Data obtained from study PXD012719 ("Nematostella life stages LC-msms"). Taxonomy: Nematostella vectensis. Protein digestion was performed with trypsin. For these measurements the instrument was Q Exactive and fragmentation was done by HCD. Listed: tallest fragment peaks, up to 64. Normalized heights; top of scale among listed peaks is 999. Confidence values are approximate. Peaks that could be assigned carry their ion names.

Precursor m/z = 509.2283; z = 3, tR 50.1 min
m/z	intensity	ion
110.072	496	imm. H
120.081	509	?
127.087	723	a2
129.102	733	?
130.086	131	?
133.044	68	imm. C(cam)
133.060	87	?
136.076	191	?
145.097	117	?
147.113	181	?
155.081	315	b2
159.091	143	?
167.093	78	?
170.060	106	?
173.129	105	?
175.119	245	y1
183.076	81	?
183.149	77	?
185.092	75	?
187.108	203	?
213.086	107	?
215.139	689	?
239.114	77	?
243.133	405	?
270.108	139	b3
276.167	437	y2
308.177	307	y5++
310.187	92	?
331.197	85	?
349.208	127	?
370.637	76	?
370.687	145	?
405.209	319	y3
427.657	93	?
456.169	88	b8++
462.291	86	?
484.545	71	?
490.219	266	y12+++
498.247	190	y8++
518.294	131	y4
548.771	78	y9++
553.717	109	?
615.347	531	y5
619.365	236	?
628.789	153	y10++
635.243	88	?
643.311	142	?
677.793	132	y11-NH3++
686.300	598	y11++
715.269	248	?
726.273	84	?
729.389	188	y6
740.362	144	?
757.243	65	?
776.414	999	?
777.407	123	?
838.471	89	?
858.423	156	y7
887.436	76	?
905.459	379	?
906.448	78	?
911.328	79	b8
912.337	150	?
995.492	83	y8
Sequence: GPDC[+57.0215]THENPLETR
Match confidence: 99%
Share of listed intensity explained: 42%
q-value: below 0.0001